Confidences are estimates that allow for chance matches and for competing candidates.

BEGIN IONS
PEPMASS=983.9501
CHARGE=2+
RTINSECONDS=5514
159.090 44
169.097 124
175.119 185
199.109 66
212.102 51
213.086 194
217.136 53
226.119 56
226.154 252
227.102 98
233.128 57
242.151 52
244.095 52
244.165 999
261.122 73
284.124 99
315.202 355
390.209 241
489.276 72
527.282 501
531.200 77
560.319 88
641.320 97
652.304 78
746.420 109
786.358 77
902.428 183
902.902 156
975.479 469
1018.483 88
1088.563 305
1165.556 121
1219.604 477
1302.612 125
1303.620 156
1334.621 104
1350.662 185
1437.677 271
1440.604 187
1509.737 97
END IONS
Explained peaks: 244.165: y2, 315.202: y3, 527.282: y5, 641.320: y6, 1018.483: y9, 1165.556: y10, 1302.612: y11, 902.428: y16²⁺, 261.122: b2, 1440.604: b12, 226.154: y2-H2O, 233.128: a2, 284.124: internal-PEG, 1303.620: y11+i
Best candidate: YPEGFAHFDYVNPDAPK
Confidence: almost certain
Modifications: none | Elemental formula: C93H123N21O27 | Monoisotopic mass: 1965.8897 Da | Explained intensity: 47% | Bonds covered: 9 of 16 | Taxon: Ruegeria pomeroyi | Precursor neutral mass: 1965.886 Da | Stretches of unproven order: E3-A6, D9-V11, P13-D14, P16-K17

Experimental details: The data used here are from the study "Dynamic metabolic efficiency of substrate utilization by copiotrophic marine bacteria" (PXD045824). Species in the dataset: Alteromonas macleodii and Ruegeria pomeroyi DSS-3. Experimental condition: strain: DSS-3; material: cells; medium: acetate. Proteins were subjected to digestion with trypsin. Data acquired on Orbitrap Fusion.